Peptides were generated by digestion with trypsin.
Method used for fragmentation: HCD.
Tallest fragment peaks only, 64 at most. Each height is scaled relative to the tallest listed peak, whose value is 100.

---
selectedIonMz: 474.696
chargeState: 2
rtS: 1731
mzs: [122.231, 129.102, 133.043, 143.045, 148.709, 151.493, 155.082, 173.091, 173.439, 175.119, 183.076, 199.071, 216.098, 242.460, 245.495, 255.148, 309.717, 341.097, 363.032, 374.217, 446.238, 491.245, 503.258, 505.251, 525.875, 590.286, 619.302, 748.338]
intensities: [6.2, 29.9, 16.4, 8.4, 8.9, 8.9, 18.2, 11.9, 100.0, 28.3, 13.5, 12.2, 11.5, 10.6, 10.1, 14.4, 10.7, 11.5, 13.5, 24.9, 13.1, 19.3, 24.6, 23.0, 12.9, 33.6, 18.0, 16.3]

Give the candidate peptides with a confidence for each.
[-17.0265]-QSC[+57.0215]SGSSPR
Reliability: very strong, 99%

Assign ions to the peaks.
imm. C(cam): 133.043
y1: 175.119
b2: 199.071
y2-NH3: 255.148
b3-H2O: 341.097
y4: 446.238
y5: 503.258
y6: 590.286

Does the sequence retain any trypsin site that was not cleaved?
None present.